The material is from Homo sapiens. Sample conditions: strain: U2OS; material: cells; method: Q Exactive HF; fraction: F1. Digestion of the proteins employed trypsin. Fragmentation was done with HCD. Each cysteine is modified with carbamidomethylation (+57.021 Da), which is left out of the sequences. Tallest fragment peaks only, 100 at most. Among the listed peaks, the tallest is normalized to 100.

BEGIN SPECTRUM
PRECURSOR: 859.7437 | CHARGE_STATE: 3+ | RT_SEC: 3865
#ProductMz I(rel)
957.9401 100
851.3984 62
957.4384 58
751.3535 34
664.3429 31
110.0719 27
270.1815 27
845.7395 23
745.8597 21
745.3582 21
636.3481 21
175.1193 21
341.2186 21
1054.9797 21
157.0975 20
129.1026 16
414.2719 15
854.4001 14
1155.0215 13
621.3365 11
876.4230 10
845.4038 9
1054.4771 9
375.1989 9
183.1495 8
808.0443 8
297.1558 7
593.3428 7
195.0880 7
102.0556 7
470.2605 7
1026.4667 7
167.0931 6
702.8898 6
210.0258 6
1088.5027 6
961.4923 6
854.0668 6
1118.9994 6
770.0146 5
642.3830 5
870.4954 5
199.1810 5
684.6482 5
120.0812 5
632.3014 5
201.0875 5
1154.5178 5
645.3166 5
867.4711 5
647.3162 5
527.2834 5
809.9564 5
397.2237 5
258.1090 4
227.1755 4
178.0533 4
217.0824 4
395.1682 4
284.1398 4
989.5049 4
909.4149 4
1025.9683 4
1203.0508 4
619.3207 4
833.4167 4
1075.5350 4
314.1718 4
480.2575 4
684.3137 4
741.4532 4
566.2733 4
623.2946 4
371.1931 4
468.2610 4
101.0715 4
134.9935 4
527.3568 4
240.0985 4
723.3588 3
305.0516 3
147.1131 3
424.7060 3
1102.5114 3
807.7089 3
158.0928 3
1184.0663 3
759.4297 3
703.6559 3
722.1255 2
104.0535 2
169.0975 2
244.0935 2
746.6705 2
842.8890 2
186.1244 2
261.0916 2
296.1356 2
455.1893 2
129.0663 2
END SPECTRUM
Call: (carb)-LLAEGHPDPDAELQRMEQEAER
Certainty: almost certain, 99%
Formula: C106H169N33O40S | Matched intensity: 69% | Organism: Homo sapiens | Measured neutral mass: 2576.209 Da
Labelled peaks: imm. Q = 101.0715, imm. E = 102.0556, imm. M = 104.0535, imm. H = 110.0719, a1 = 129.1026, b1 = 157.0975, y1-NH3 = 158.0928, internal GH-CO = 167.0931, y1 = 175.1193, internal GH = 195.0880, internal AE = 201.0875, internal EQ-H2O = 240.0985, internal EQ = 258.1090, internal ME = 261.0916, b2 = 270.1815, internal LAE = 314.1718, b3 = 341.2186, internal ELQ = 371.1931, y3 = 375.1989, internal AEGH = 395.1682, b4 = 470.2605, b5 = 527.2834, y5 = 632.3014, a6 = 636.3481, y10^2+ = 645.3166, b6 = 664.3429, y12^2+ = 745.3582, y12^2+ 13C = 745.8597, y20^3+ = 770.0146, y21^3+ = 807.7089, y21^3+ 13C = 808.0443, y14-NH3^2+ = 842.8890, y14^2+ = 851.3984, precursor-NH3^3+ = 854.0668, precursor-NH3^3+ 13C = 854.4001, b8 = 876.4230, y16^2+ = 957.4384, y16^2+ 13C = 957.9401, y17^2+ = 1025.9683, y17^2+ 13C = 1026.4667, y18^2+ = 1054.4771, y18^2+ 13C = 1054.9797, b10 = 1088.5027, y19^2+ = 1118.9994, y20^2+ = 1154.5178, y20^2+ 13C = 1155.0215